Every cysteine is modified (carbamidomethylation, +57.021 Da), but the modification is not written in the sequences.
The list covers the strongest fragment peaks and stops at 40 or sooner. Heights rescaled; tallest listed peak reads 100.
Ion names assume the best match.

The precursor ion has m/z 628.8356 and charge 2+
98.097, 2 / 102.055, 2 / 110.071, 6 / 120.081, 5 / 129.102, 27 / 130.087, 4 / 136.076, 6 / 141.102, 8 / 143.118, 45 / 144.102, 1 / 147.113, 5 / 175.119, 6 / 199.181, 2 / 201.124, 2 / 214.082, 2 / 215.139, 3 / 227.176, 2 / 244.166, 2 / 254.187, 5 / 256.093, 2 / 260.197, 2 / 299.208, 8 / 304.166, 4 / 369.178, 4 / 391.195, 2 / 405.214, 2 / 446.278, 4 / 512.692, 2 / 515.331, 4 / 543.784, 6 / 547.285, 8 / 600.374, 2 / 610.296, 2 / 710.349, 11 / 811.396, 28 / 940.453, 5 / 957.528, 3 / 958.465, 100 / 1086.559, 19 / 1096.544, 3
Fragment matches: nothing assigned
Leading candidate: unidentified
Observed mass: 1255.657 Da

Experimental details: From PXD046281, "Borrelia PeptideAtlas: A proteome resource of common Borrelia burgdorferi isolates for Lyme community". In terms of species, the sample is from Borreliella burgdorferi. Conditions of this sample: run type: fraction series; strain: B31-5A4; extract: total proteome, high pH reversed-phase fractionation; fraction: fraction 7.